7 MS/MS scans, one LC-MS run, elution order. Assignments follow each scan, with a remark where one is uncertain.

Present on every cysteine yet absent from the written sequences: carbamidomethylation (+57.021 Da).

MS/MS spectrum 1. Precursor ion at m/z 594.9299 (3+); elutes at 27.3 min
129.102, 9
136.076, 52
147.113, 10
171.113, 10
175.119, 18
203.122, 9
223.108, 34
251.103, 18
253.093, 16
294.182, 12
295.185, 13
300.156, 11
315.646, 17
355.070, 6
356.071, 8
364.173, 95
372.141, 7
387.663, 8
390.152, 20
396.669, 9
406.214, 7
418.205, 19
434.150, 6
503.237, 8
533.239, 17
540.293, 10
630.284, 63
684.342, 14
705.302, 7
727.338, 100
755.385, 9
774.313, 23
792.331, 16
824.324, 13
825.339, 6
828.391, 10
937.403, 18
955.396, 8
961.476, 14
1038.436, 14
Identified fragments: 175.119 [y1], 418.205 [y3], 630.284 [y5], 315.646 [y5++], 727.338 [y6], 364.173 [y6++], 828.391 [y7], 253.093 [b2], 390.152 [b3], 503.237 [b4], 705.302 [b6], 792.331 [b7], 396.669 [b7++], 955.396 [b8], 372.141 [b3-H2O], 774.313 [b7-H2O], 387.663 [b7-H2O++], 1038.436 [b9-H2O], 223.108 [int SY-CO], 251.103 [int SY], 136.076 [immonium Y]
Sequence: DHHLSDSYTPPDQDR, probability 0.99
Share of listed intensity explained: 73%
Protein's organism: Mus musculus

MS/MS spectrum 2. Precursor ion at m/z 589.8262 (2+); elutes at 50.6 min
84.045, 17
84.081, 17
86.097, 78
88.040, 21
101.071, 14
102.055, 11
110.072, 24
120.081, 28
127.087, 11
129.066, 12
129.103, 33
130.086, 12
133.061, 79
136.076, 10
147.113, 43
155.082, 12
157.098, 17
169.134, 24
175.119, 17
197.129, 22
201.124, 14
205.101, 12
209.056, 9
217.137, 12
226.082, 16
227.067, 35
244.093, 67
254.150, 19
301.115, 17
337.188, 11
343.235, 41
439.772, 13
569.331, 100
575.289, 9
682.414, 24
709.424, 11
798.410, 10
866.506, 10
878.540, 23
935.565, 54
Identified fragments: 147.113 [y1], 343.235 [y3], 569.331 [y5], 682.414 [y6], 878.540 [y8], 439.772 [y8++], 935.565 [y9], 244.093 [b2], 301.115 [b3], 129.103 [y1-H2O], 130.086 [y1-NH3], 226.082 [b2-H2O], 227.067 [b2-NH3], 88.040 [a1], 127.087 [int GP-CO], 155.082 [int GP], 169.134 [int PV-CO], 197.129 [int PV], 254.150 [int GPV], 84.045 [immonium E-H2O], 84.081 [immonium K-NH3], 86.097 [immonium L/I], 101.071 [immonium Q], 102.055 [immonium E]
Sequence: N[Deamidated]QGPVIPEPVK, probability 0.80 / NQ[Deamidated]GPVIPEPVK, probability 0.20
Protein's organism: Mus musculus

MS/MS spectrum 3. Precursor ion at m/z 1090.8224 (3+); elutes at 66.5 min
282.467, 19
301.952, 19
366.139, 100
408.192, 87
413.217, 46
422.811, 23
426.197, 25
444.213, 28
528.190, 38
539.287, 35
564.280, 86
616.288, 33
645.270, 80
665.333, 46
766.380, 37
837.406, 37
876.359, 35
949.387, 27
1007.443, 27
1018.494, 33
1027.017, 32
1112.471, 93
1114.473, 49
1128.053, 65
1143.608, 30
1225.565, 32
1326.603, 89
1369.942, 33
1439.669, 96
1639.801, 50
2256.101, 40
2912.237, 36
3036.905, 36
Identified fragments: 616.288 [y6], 1326.603 [b26++], 444.213 [y4-H2O]
Sequence: AASRTESTTTLDSETTSDVGNPDPAM[Oxidation]PGGEEK picked at isotope +3, probability 0.30 / AASRTESTTTLDSETTSDVGN[Deamidated]PDPAM[Oxidation]PGGEEK picked at isotope +2, probability 0.20

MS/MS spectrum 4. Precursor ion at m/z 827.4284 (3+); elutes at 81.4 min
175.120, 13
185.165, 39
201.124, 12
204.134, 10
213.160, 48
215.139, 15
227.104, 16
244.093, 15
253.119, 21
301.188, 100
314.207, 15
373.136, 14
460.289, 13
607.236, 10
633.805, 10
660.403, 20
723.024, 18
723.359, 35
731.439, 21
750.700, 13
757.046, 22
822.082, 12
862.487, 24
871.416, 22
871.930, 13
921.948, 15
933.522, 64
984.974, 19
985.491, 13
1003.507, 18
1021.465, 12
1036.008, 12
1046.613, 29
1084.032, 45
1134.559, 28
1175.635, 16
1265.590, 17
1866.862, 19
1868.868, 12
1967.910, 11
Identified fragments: 204.134 [y2], 301.188 [y3], 871.416 [y16++], 984.974 [y18++], 1084.032 [y20++], 723.024 [y20+++], 1134.559 [y21++], 213.160 [b2], 314.207 [b3], 985.491 [b18++], 185.165 [a2], 723.359 [y20+++ isotope]
Sequence: VLTPTQVMNRPSSISWDGLD[Dehydrated]PGK, probability 0.20 / VLTPTQVMNRPSSISWD[Dehydrated]GLDPGK, probability 0.10

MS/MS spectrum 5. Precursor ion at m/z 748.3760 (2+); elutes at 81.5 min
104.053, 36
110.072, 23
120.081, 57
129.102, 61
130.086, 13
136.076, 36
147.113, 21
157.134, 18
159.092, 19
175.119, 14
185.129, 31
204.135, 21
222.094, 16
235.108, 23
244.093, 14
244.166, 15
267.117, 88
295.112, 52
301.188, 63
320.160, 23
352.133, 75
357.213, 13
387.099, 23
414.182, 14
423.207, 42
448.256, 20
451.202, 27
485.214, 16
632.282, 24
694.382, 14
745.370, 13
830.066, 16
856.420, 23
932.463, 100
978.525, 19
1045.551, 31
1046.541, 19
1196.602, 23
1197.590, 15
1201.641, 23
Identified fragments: 147.113 [y1], 204.135 [y2], 301.188 [y3], 448.256 [y4], 932.463 [y8], 1045.551 [y9], 1201.641 [y11], 295.112 [b2], 352.133 [b3], 451.202 [b4], 129.102 [y1-H2O], 130.086 [y1-NH3], 267.117 [a2], 423.207 [a4], 320.160 [int YGV], 485.214 [int PW[Oxidation]NA], 632.282 [int PW[Oxidation]NAF], 104.053 [immonium M], 120.081 [immonium F], 136.076 [immonium Y], 159.092 [immonium W]
Sequence: MYGVLPW[Oxidation]NAFPGK, probability 0.70 / MYGVLP[Oxidation]WNAFPGK, probability 0.05

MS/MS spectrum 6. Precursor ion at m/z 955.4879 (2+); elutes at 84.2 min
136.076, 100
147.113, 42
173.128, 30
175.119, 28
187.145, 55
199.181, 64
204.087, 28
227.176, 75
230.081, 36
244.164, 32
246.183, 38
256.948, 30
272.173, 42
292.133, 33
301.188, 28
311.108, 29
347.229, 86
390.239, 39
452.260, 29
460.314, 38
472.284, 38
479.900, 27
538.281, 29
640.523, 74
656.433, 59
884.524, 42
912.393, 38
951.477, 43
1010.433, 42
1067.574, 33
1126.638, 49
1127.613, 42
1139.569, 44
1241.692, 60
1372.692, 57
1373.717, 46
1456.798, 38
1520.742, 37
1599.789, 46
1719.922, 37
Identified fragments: 147.113 [y1], 246.183 [y2], 347.229 [y3], 460.314 [y4], 656.433 [y6], 884.524 [y8], 1126.638 [y10], 1241.692 [y11], 1372.692 [y12], 227.176 [b2], 390.239 [b3], 912.393 [b7], 199.181 [a2], 311.108 [int YM[Oxidation]], 136.076 [immonium Y]
Sequence: ILYM[Oxidation]MDEINNPVLTVK picked at isotope +1, probability 0.65

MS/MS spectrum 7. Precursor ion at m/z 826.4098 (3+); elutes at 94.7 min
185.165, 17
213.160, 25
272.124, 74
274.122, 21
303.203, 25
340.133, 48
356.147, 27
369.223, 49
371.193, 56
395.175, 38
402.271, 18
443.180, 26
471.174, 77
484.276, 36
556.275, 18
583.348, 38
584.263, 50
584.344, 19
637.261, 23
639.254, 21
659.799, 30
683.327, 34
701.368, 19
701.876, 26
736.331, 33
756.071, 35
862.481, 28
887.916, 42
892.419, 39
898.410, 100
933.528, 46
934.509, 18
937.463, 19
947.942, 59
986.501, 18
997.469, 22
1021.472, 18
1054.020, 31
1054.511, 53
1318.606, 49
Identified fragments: 303.203 [y3], 402.271 [y4], 898.410 [y17++], 947.942 [y18++], 997.469 [y19++], 1054.020 [y20++], 272.124 [b3], 371.193 [b4], 484.276 [b5], 583.348 [b6]
Sequence: GDVVLVVPSDSEADQDAGWLVGVK and a sodium ion in place of a proton (+21.982 Da), position not fixed by the fragments, probability 0.40

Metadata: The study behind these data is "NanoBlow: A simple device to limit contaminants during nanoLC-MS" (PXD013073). Biological source: Mus musculus. Recorded for this sample: material: brain tryptic digest; dose: 100 ng peptide injected. enzyme=trypsin. Spectra from Q Exactive, fragmentation method HCD.